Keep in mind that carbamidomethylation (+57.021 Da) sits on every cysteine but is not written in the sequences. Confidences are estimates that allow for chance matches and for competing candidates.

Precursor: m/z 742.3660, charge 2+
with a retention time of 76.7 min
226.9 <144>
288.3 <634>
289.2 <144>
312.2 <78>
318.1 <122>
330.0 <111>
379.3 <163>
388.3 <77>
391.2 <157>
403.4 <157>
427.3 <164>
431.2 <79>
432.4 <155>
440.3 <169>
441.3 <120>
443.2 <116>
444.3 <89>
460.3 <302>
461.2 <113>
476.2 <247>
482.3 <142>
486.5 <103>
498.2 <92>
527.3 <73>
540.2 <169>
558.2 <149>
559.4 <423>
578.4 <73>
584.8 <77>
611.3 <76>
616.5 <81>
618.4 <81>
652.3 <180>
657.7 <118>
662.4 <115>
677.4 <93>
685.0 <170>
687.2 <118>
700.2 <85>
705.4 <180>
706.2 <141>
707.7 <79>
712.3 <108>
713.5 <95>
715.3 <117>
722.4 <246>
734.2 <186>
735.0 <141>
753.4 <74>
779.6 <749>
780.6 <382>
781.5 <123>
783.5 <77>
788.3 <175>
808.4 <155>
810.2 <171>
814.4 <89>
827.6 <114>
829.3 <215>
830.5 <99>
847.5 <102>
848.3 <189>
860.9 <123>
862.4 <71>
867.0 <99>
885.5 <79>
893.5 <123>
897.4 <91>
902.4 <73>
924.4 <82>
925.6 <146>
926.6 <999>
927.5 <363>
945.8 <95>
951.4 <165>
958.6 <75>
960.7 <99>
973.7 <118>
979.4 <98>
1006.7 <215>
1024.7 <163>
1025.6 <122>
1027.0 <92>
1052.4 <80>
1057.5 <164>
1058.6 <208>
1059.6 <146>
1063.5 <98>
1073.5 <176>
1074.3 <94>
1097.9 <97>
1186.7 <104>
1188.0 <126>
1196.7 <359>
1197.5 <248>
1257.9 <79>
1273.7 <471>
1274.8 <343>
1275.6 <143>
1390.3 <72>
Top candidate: PLSEMFGYVGDLR [near certain, 99%]
Formula: C67H102N16O20S; Monoisotopic mass: 1482.7177 Da; Matched intensity: 46%; Backbone bonds with an ion: 10 of 12; From protein: Elongation factor G (fusA, A0A9X5LUN3); Organism: Cutibacterium granulosum; Measured neutral mass: 1482.717 Da; Cleavage: one end was not made by the enzyme; Residues whose order the peaks leave open: P1-L2, L12-R13
Assigned peaks: y(8) (926.6) | y(7) (779.6) | y(2) (288.3) | y(11) (1273.7) | y(5) (559.4) | y(7) M+1 (780.6) | y(8) M+1 (927.5) | b(11) (1196.7) | y(11) M+1 (1274.8) | y(4) (460.3) | b(11) M+1 (1197.5) | y(6) (722.4) | b(6) (705.4) | b(5)-H2O (540.2) | b(4) (427.3) | y(9) (1057.5) | b(9) (1024.7) | y(3) (403.4) | b(5) (558.2) | b(8) (925.6) | b(9) M+1 (1025.6) | y(4) M+1 (461.2) | y(10) (1186.7) | b(10)-H2O (1063.5) | a(6) (677.4) | y(10)-H2O^2+ (584.8)

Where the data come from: organism=Cutibacterium granulosum DSM 20700. Digestion was done with trypsin. The fragmentation method was CID, and the measurements were made on Orbitrap Fusion Lumos. Fragment tolerance: 0.5 m/z.